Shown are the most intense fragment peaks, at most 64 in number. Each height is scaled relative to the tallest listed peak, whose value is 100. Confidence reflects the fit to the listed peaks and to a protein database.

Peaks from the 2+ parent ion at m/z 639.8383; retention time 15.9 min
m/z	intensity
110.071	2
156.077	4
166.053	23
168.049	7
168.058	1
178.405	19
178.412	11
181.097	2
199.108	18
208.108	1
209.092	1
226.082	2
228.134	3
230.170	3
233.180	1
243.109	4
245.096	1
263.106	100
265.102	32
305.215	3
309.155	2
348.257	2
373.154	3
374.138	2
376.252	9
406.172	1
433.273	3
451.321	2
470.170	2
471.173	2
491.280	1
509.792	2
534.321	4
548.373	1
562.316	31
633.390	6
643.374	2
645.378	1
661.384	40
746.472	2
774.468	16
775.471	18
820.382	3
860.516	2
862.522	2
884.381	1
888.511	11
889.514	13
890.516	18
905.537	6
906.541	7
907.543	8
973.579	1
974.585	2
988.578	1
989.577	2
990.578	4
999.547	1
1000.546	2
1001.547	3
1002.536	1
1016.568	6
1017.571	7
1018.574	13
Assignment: [TMTpro]-AGEVINQPM[Oxidation]
Confidence in the match: 99%
Mods: a TMTpro tag on the N-terminus and oxidation on M9 | Chemical formula: C48[13C]7H92N12[15N]2O18S | Cleavages seen: 8 of 8 | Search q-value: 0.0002 | Organism: Homo sapiens | Measured neutral mass: 1277.662 Da | Cleavage: one end was not made by the enzyme | Residues whose order the peaks leave open: none
Ions assigned: y1+ at 166.053, y2-CH4SO+ at 199.108, int IN at 228.134, int NQ at 243.109, y2-H2O+ at 245.096, y2+ at 263.106, whole tag at 305.215, a1+ at 348.257, y3-H2O+ at 373.154, y3-NH3+ at 374.138, b1+ at 376.252, b2+ at 433.273, a3+ at 534.321, b3+ at 562.316, a4+ at 633.390, b4-H2O+ at 643.374, b4+ at 661.384, a5+ at 746.472, b5+ at 774.468, a6+ at 860.516, b6+ at 888.511, a7+ at 988.578, b7-NH3+ at 999.547, b7+ at 1016.568, b7+ isotope at 1017.571

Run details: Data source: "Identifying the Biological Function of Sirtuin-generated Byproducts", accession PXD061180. The sample was sourced from Homo sapiens. Recorded for this sample: strain: HCT116; material: cell lysate; extract: soluble fraction after 48-58 °C heat gradient; multiplexed treatments: water control, O-acetyl-ADP-ribose, ADP-ribose, nicotinamide, NAD, AMP (1 mM each). The sample was digested using trypsin. Precursors were fragmented using HCD; instrument: Orbitrap Fusion Lumos.